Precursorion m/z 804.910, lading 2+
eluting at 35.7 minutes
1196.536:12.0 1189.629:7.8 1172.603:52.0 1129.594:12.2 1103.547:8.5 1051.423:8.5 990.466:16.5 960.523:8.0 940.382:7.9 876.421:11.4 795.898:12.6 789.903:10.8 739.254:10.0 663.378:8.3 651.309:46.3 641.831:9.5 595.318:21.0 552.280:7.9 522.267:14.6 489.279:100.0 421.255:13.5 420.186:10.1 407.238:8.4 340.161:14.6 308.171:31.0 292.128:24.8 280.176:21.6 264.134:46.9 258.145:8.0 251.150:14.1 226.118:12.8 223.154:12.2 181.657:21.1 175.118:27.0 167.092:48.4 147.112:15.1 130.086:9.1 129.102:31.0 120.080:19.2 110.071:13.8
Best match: [Carbamidomethyl]-SFQPDTGRIEVFR (likely)
Matched peaks:
175.118: y1+
421.255: y3+
663.378: y5+
489.279: y8++
1189.629: y10+
595.318: y10++
292.128: b2+
420.186: b3+
960.523: y8-NH3+
1172.603: y10-NH3+
264.134: a2+
795.898: prec-H2O++
226.118: internal QP
120.080: imm(F)

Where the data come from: Sample origin: Mus musculus. Sample conditions: material: keratinocytes; genotype: Cre-inducible TurboID-MAP3K1 transgenic. Digested with trypsin. The instrument in this experiment was Orbitrap Eclipse; ions were fragmented by HCD.